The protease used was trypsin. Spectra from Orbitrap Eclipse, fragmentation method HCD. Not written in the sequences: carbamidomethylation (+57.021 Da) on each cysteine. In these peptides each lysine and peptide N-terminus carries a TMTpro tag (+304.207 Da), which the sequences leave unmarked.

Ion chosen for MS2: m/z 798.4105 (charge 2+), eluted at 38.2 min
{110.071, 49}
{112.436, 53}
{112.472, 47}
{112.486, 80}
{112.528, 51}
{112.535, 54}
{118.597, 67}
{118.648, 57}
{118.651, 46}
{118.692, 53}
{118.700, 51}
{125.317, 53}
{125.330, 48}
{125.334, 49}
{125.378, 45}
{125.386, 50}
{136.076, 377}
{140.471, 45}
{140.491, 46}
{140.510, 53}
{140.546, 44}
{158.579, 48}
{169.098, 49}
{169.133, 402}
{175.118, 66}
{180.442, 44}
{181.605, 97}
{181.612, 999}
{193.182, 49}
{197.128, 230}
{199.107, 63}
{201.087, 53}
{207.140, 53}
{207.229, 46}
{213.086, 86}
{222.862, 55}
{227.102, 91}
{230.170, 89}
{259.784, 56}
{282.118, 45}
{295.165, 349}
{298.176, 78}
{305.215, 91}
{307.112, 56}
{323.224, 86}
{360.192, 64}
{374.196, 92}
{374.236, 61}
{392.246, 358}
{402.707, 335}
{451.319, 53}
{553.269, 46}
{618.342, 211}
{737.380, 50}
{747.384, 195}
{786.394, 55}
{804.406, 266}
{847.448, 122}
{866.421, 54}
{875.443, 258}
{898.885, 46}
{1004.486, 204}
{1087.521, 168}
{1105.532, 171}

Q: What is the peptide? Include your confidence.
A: SPEEGAETPVYL [99%]

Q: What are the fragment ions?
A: Imm-Y (136.076) | y2 (295.165) | TPV internal (298.176) | tag ion (305.215) | PVY internal (360.192) | b1 (392.246) | b3 (618.342) | b4 (747.384) | b5-H2O (786.394) | b5 (804.406) | a6 (847.448) | b6 (875.443) | b7 (1004.486) | b8-H2O (1087.521) | b8 (1105.532)

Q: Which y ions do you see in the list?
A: y2.

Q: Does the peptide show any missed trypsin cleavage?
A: Missed cleavages: none.